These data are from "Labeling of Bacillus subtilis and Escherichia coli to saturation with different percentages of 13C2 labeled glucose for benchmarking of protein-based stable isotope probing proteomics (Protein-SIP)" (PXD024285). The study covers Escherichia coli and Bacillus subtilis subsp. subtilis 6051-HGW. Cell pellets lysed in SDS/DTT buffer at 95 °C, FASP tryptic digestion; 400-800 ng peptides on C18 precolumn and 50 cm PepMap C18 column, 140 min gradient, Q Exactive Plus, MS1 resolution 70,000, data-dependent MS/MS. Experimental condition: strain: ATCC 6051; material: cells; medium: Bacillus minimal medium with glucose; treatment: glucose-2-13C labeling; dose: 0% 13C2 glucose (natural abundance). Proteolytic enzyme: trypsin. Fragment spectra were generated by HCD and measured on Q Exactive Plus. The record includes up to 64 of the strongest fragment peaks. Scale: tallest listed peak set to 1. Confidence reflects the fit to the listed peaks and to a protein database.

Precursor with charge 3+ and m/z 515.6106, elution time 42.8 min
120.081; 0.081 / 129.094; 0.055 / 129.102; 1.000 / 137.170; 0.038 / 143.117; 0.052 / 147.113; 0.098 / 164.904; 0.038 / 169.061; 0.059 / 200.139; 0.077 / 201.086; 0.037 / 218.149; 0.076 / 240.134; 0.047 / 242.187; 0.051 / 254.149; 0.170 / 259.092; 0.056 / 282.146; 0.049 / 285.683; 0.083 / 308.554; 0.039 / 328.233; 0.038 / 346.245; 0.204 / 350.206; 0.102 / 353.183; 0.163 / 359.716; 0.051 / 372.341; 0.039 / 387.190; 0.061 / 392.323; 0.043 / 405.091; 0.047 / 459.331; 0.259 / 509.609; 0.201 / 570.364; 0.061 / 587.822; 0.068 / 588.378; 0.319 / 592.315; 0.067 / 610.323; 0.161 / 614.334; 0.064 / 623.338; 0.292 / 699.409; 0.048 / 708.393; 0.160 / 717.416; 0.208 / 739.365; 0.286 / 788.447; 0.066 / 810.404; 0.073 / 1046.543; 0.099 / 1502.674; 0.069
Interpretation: EGIAKEEAEELKAK
Posterior probability: 99%
Other possibilities: none
Mods: none
Molecular formula: C66H113N17O25
Monoisotopic mass: 1543.8094 Da
Bonds covered: 11 of 13
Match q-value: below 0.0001
Organism: Bacillus subtilis
Neutral mass: 1543.810 Da
Fragment annotation:
120.081; 0.081 none / 129.094; 0.055 none / 129.102; 1.000 y1-H2O / 137.170; 0.038 none / 143.117; 0.052 none / 147.113; 0.098 y1 / 164.904; 0.038 none / 169.061; 0.059 b2-H2O / 200.139; 0.077 y2-H2O / 201.086; 0.037 internal EA / 218.149; 0.076 y2 / 240.134; 0.047 none / 242.187; 0.051 internal LK / 254.149; 0.170 none / 259.092; 0.056 internal EE / 282.146; 0.049 b3-H2O / 285.683; 0.083 y5-H2O++ / 308.554; 0.039 none / 328.233; 0.038 y3-H2O / 346.245; 0.204 y3 / 350.206; 0.102 y6-H2O++ / 353.183; 0.163 b4-H2O / 359.716; 0.051 none / 372.341; 0.039 none / 387.190; 0.061 internal KEE / 392.323; 0.043 none / 405.091; 0.047 none / 459.331; 0.259 y4 / 509.609; 0.201 parent-H2O+++ / 570.364; 0.061 y5-H2O / 587.822; 0.068 y10++ / 588.378; 0.319 y5 / 592.315; 0.067 none / 610.323; 0.161 b6-H2O / 614.334; 0.064 y11-H2O++ / 623.338; 0.292 y11++ / 699.409; 0.048 y6-H2O / 708.393; 0.160 y13++ / 717.416; 0.208 y6 / 739.365; 0.286 b7-H2O / 788.447; 0.066 y7 / 810.404; 0.073 b8-H2O / 1046.543; 0.099 y9 / 1502.674; 0.069 none